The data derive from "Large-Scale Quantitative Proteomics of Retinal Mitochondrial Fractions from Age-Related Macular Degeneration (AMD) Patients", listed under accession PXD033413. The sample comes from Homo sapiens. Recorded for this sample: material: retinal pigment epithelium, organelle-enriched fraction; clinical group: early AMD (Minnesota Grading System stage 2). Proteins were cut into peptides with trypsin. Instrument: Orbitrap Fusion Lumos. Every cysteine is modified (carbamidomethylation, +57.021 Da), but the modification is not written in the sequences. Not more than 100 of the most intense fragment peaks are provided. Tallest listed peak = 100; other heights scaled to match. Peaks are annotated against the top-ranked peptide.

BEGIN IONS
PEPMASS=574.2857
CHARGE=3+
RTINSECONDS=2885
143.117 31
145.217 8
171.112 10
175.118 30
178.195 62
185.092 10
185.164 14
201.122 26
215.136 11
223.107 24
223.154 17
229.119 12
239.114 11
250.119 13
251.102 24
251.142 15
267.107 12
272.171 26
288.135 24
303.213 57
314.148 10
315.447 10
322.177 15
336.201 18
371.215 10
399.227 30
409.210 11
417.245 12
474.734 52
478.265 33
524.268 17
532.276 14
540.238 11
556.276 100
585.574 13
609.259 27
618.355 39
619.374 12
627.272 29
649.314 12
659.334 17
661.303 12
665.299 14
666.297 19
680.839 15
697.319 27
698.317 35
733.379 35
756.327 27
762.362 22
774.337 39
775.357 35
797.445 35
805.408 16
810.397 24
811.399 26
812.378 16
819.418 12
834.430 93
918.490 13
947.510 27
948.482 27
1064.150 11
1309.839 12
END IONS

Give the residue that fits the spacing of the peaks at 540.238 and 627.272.
Gap 87.034: serine (S), residue mass 87.032.

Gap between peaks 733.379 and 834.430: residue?
It works out to 101.051, which fits threonine (T) (residue mass 101.048).

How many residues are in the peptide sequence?
The peptide has 15 residues.

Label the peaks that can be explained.
* 175.12 = y1
* 303.21 = y2
* 618.36 = y5
* 733.38 = y6
* 834.43 = y7
* 947.51 = y8
* 267.11 = b2
* 540.24 = b5
* 627.27 = b6
* 774.34 = b7
* 609.26 = b6-H2O
* 756.33 = b7-H2O
* 239.11 = a2

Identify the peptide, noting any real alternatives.
HETTASFLTDSLDKR, probability 99%

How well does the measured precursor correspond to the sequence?
The theoretical value, m/z 574.2882, yields a relative error of -4.4 ppm.

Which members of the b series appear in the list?
b2, b5, b6 and b7.

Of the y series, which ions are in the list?
y1, y2, y5, y6, y7 and y8.